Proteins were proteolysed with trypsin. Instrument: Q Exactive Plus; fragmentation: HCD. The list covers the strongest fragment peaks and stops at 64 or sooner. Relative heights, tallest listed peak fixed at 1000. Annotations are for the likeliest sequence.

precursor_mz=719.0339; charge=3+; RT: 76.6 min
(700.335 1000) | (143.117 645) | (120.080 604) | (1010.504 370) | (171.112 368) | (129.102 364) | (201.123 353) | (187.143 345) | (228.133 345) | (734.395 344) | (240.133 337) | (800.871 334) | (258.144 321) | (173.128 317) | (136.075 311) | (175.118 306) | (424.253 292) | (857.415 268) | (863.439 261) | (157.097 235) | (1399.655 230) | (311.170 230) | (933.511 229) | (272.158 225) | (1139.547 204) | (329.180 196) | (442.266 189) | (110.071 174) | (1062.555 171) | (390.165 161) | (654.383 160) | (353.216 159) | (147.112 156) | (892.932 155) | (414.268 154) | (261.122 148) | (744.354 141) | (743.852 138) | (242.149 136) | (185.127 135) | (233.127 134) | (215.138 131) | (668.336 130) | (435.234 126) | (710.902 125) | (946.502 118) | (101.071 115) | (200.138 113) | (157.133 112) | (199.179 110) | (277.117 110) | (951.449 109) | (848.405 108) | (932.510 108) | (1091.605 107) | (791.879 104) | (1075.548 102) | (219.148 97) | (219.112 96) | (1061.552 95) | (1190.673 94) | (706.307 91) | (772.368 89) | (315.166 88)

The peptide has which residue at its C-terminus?
Arginine (R).

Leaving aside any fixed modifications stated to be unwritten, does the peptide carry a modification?
Modified: yes (a diglycine remnant of ubiquitin on K16 and oxidation on M17).

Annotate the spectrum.
Imm-F at 120.080, Imm-Y at 136.075, a(2) at 143.117, int LA-CO at 157.133, b(2) at 171.112, int IS-CO at 173.128, y(1) at 175.118, int LA at 185.127, int IS at 201.123, int LGG at 228.133, int PY-CO at 233.127, b(3)-H2O at 240.133, int ALG at 242.149, b(3) at 258.144, int PY at 261.122, int SLA at 272.158, int EF at 277.117, int LGGS at 315.166, b(4)-H2O at 353.216, int PYE at 390.165, a(5) at 414.268, b(5)-H2O at 424.253, y(3) at 435.234, b(5) at 442.266, y(10)-CH4SO++ at 668.336, y(10)++ at 700.335, y(5) at 734.395, y(11)++ at 743.852, y(11)++ iso1 at 744.354, y(12)++ at 772.368, y(13)++ at 800.871, y(14)-H2O++ at 848.405, y(14)++ at 857.415, y(6) at 863.439, y(15)++ at 892.932, y(7)-CH4SO at 946.502, y(7) at 1010.504, y(8)-CH4SO at 1075.548, y(8) at 1139.547, y(10) at 1399.655

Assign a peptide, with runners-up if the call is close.
GISLALGGSPYEFEGK[GG]M[Oxidation]LR (near certain, 99%)

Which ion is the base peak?
The annotation at m/z 700.335 is y(10)++, which stands for the last 10 residues (PYEFEGKMLR), charge 2+.